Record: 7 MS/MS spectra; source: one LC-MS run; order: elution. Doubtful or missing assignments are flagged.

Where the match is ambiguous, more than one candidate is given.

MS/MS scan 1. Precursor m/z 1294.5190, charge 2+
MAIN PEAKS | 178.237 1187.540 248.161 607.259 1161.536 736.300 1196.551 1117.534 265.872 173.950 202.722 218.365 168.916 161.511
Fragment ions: nothing assigned
Possible sequences: no reliable match

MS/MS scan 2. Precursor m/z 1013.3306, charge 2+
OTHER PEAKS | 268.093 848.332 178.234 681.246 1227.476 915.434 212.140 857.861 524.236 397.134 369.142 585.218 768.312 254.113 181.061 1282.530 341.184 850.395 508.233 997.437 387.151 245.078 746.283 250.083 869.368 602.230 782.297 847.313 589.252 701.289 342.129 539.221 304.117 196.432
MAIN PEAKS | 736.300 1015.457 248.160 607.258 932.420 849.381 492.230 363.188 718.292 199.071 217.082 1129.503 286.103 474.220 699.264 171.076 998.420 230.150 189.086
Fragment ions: {"189.086": "a2", "199.071": "b2-H2O", "217.082": "b2", "230.150": "y2-H2O", "245.078": "internal-ED", "248.160": "y2", "286.103": "b3-H2O", "304.117": "b3", "363.188": "y3", "474.220": "y4-H2O", "492.230": "y4", "589.252": "y5-H2O", "607.258": "y5", "718.292": "y6-H2O", "736.300": "y6", "849.381": "y7", "932.420": "y8-H3PO4", "1227.476": "y10-H2O"}
Possible sequences:
* ESSES[Phospho]T[Phospho]NTT[Phospho]IEDEDTK - very weak, 25%
* ESSES[Phospho]TNT[Phospho]T[Phospho]IEDEDTK - very weak, 20%
* ESS[Phospho]ES[Phospho]TNTT[Phospho]IEDEDTK - very weak, 10%
* ESSES[Phospho]T[Phospho]NT[Phospho]TIEDEDTK - very weak, 10%
Same sequence; the site is what is uncertain.

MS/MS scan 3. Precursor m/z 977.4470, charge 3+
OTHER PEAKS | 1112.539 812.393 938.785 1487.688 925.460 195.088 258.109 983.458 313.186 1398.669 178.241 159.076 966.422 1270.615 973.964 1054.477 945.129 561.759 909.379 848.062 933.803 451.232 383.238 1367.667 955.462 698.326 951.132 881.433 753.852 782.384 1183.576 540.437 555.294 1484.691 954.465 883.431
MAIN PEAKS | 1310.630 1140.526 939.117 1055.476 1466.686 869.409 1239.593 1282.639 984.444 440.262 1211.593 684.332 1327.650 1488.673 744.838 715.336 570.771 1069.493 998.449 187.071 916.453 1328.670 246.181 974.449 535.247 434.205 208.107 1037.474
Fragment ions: {"159.076": "a2", "187.071": "b2", "195.088": "internal-GH", "246.181": "y2", "258.109": "b3", "313.186": "internal-AAVA", "383.238": "y3", "440.262": "y4", "535.247": "b11(2+)", "555.294": "y5", "561.759": "b12-H2O(2+)", "570.771": "b12(2+)", "684.332": "y6", "715.336": "b7", "782.384": "b17-H2O(2+)", "812.393": "b8", "869.409": "b9", "925.460": "b20-H3PO4(2+)", "966.422": "y9-NH3", "974.449": "b20(2+)", "983.458": "y9", "998.449": "b10", "1037.474": "y10-NH3", "1054.477": "y10", "1069.493": "b11", "1112.539": "a12", "1140.526": "b12", "1211.593": "a13", "1239.593": "b13", "1282.639": "a14", "1310.630": "b14", "1466.686": "b16-H2O", "1484.691": "b16"}
Possible sequences:
* GEATAERPGEAAVASSPS[Phospho]KANGQEN[Deamidated]GHVK - strong, 90%
Mass error: -0.4 ppm | Explained intensity: 61% | Bond coverage: 18 of 28 | From protein: Myristoylated alanine-rich C-kinase substrate (Marcks, P26645)

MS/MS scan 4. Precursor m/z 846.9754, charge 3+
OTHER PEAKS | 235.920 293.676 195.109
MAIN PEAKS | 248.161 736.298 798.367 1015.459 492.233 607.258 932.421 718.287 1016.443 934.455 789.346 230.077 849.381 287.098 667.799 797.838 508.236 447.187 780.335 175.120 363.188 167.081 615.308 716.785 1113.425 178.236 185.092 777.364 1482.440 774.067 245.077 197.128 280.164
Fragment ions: {"230.077": "b2", "245.077": "internal-ED", "248.161": "y2", "287.098": "b3", "363.188": "y3", "492.233": "y4", "607.258": "y5", "718.287": "y6-H2O", "736.298": "y6", "849.381": "y7", "932.421": "y8-H3PO4", "1113.425": "y9-H2O"}
Possible sequences:
* NDGVKES[Phospho]SES[Phospho]TNTT[Phospho]IEDEDTK - very weak, 10%
* NDGVKES[Phospho]S[Phospho]ESTNTT[Phospho]IEDEDTK - very weak, 10%
* NDGVKESS[Phospho]ES[Phospho]TNTT[Phospho]IEDEDTK - very weak, 10%
* NDGVKES[Phospho]SEST[Phospho]NTT[Phospho]IEDEDTK - very weak, 5%
Same sequence; the site is what is uncertain.

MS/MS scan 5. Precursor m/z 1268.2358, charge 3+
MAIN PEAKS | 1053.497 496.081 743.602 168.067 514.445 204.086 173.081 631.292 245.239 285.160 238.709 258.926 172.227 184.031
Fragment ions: {"631.292": "y5", "1053.497": "y9"}
Possible sequences:
* ETQT[Phospho]PVTAQPKEDEEEEDDVATPKPPVEPEEEK via the M+2 peak - weak, 40%
* ETQTPVTAQPKEDEEEEDDVAT[Phospho]PKPPVEPEEEK via the M+2 peak - very weak, 10%
* ET[Phospho]QTPVTAQPKEDEEEEDDVATPKPPVEPEEEK via the M+2 peak - very weak, 5%
Same sequence; the site is what is uncertain.

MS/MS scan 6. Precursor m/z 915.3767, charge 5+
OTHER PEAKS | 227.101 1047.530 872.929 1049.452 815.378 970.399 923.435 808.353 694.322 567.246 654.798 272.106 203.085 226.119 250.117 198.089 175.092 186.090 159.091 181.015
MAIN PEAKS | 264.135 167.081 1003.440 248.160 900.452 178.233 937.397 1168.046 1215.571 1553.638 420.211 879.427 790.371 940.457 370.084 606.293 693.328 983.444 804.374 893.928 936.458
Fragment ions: {"159.091": "imm(W)", "175.092": "a2", "203.085": "b2", "248.160": "y2", "272.106": "b3-H3PO4", "370.084": "b3", "420.211": "y4", "606.293": "y5", "693.328": "y6", "804.374": "b9-H3PO4", "808.353": "y7", "937.397": "y8"}
Possible sequences:
* MAS[Phospho]PPPSGPPSAAHT[Phospho]PFHQS[Phospho]PVEEKSEPQDFQEDSWGDTK - very weak, 15%
* MAS[Phospho]PPPSGPPSAAHTPFHQS[Phospho]PVEEKS[Phospho]EPQDFQEDSWGDTK - very weak, 15%
* MAS[Phospho]PPPSGPPSAAHT[Phospho]PFHQSPVEEKS[Phospho]EPQDFQEDSWGDTK - very weak, 5%
* MAS[Phospho]PPPSGPPS[Phospho]AAHTPFHQS[Phospho]PVEEKSEPQDFQEDSWGDTK - very weak, 5%
Same sequence; the site is what is uncertain.

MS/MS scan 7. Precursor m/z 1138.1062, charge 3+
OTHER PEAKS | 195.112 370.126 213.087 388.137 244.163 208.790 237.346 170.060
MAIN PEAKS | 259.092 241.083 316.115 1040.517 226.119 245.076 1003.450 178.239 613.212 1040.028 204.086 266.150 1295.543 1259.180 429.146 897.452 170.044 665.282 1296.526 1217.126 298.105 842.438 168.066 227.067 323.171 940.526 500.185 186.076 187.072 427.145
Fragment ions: {"241.083": "b2-H2O", "244.163": "y2", "259.092": "b2", "370.126": "b3-H2O", "388.137": "b3"}
Possible sequences:
* EEEEEEEEDPDC[Carbamidomethyl]LTYS[Phospho]LGIPS[Phospho]HPRS[Phospho]PK - very weak, 10%
* EEEEEEEEDPDC[Carbamidomethyl]LTY[Phospho]SLGIPS[Phospho]HPRS[Phospho]PK - very weak, 5%
* EEEEEEEEDPDC[Carbamidomethyl]LTY[Phospho]S[Phospho]LGIPSHPRS[Phospho]PK - very weak, 5%
* EEEEEEEEDPDC[Carbamidomethyl]LT[Phospho]YSLGIPS[Phospho]HPRS[Phospho]PK - very weak, 5%
Same sequence; the site is what is uncertain.

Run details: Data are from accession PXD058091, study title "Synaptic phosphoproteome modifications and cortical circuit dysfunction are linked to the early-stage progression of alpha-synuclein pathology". The sample analysed here came from Mus musculus. Experimental condition: strain: C57; material: sensorimotor cortex homogenate; treatment: monomeric alpha-synuclein (control); time: 3 months post-injection; extract: phosphopeptide enrichment (PolyMAC). Digestion of the proteins employed trypsin. Fragment spectra were generated by HCD and measured on Orbitrap Fusion Lumos.